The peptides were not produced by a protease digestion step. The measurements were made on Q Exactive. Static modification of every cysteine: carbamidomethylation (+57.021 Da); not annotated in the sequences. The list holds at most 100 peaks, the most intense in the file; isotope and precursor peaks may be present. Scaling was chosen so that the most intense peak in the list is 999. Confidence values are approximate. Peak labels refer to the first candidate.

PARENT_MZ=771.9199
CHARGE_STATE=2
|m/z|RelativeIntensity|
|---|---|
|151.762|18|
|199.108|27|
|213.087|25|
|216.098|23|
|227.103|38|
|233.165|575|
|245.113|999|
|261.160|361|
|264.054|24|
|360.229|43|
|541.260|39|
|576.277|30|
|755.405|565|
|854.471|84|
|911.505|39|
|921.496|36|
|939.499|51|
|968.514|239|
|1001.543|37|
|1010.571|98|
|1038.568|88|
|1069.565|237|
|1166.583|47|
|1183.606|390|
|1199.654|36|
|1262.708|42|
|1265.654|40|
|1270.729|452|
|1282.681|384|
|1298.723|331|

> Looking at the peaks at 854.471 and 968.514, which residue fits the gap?
The spacing of 114.043 matches asparagine (N), whose residue mass is 114.043.

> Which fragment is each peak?
ion	m/z
y2	245.113
y7	755.405
y8	854.471
y9	968.514
y10	1069.565
y11	1183.606
y12	1282.681
b2	261.160
b3	360.229
b11	1199.654
b12	1298.723
y2-H2O	227.103
y11-NH3	1166.583
y12-NH3	1265.654
a2	233.165
a12	1270.729
NT internal	216.098

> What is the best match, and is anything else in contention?
- FIVNTNVPRASVPE (confidence 0.99)

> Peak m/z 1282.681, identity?
Identity of m/z 1282.681: y12 - the last 12 residues (VNTNVPRASVPE), charge 1+.

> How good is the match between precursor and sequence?
Since the calculated m/z is 771.9174, the error works out to +3.3 ppm.

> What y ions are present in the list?
y2, y7, y8, y9, y10, y11 and y12.